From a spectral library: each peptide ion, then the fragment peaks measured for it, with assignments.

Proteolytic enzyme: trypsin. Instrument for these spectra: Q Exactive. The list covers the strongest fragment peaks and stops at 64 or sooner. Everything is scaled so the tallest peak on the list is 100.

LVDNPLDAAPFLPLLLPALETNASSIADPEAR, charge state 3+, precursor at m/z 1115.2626
* (246.156 20%) <y_2>
* (282.181 5%) <internal LPA>
* (324.228 21%) <internal LPL>
* (326.171 4%) <internal PLD>
* (411.223 5%) <internal PALE>
* (437.313 4%) <internal LPLL>
* (472.252 100%) <y_4>
* (587.278 16%) <y_5>
* (633.841 12%)
* (658.313 23%) <y_6>
* (681.430 5%) <internal PFLPLL>
* (682.367 5%)
* (682.865 12%)
* (697.323 4%)
* (771.396 7%) <y_7>
* (821.416 6%) <y_16 2+>
* (822.395 5%)
* (838.445 5%) <b_8>
* (858.440 7%) <y_8>
* (909.474 27%) <b_9>
* (910.458 7%)
* (945.466 17%) <y_9>
* (1016.515 5%) <y_10>
* (1112.764 5%)
* (1130.556 13%) <y_11>
* (1153.590 13%) <b_11>
* (1231.599 14%) <y_12>
* (1249.670 6%) <b_12-NH3>
* (1266.667 43%) <b_12>
* (1268.699 6%)
* (1276.882 5%)
* (1360.628 13%) <y_13>
* (1641.808 72%) <y_16>
* (1754.854 6%)
* (3172.861 6%)
Est. probability: 99%

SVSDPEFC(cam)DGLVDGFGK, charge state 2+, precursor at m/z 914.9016
* (129.102 14%) <y_1-H2O>
* (133.043 29%) <Imm-C(cam)>
* (147.112 11%) <y_1>
* (159.112 100%) <a_2>
* (183.149 16%)
* (187.108 71%) <b_2>
* (194.988 19%)
* (199.108 18%)
* (204.135 17%) <y_2>
* (211.143 21%)
* (226.073 12%)
* (227.102 32%)
* (274.144 14%) <b_3>
* (374.171 26%) <internal PEF>
* (377.113 22%)
* (408.225 30%) <y_4>
* (523.254 26%) <y_5>
* (622.315 20%) <y_6>
* (720.827 48%) <y_13 2+>
* (721.332 85%)
* (792.417 20%) <y_8>
* (826.091 88%)
* (843.386 78%)
* (858.439 86%)
* (1067.476 54%) <y_10>
* (1071.497 21%)
* (1142.538 60%)
* (1190.112 56%)
* (1214.556 66%) <y_11>
* (1241.605 54%)
* (1440.644 58%) <y_13>
* (1441.652 72%) <y_13 13C>
* (1451.726 23%)
* (1452.716 23%)
Est. probability: 99%